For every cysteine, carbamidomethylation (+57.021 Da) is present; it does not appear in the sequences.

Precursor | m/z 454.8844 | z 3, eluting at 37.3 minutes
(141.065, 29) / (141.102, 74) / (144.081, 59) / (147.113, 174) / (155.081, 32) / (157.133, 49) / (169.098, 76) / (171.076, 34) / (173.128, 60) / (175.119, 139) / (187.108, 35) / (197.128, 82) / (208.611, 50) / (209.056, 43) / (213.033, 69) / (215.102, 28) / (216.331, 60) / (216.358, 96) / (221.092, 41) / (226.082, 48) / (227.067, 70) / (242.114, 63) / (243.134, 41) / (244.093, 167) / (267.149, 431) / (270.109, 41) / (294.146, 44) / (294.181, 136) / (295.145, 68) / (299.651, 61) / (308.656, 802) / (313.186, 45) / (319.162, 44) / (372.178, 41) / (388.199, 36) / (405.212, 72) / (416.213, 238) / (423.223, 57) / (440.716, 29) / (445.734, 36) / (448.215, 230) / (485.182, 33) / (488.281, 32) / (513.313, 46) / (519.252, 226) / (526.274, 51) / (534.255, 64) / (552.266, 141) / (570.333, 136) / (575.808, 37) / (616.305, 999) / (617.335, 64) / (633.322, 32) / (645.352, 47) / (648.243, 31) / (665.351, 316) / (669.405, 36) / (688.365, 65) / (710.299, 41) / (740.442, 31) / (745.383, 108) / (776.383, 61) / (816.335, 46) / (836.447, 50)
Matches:
1. AM[Oxidation]EHYVSLPGDK, 90%
Mods: oxidation on M2
Chemical formula: C59H91N15O20S
Precursor error: +2.1 ppm
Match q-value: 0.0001
Protein's organism: Bos taurus
Measured neutral mass: 1361.631 Da
Stretches of unproven order: A1-H4, V6-L8, G10-D11
Fragment assignments: [(416.213, "y4"), (147.113, "y1"), (208.611, "y4²⁺"), (816.335, "b7-H2O"), (319.162, "y3"), (485.182, "b4"), (155.081, "b2-CH4SO"), (648.243, "b5")]

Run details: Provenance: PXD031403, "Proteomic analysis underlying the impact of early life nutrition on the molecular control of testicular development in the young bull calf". Sample from Bos taurus. Sample details: material: testes parenchyma. Protease used: trypsin. The peptide ions were fragmented by HCD; the mass spectrometer was Q Exactive.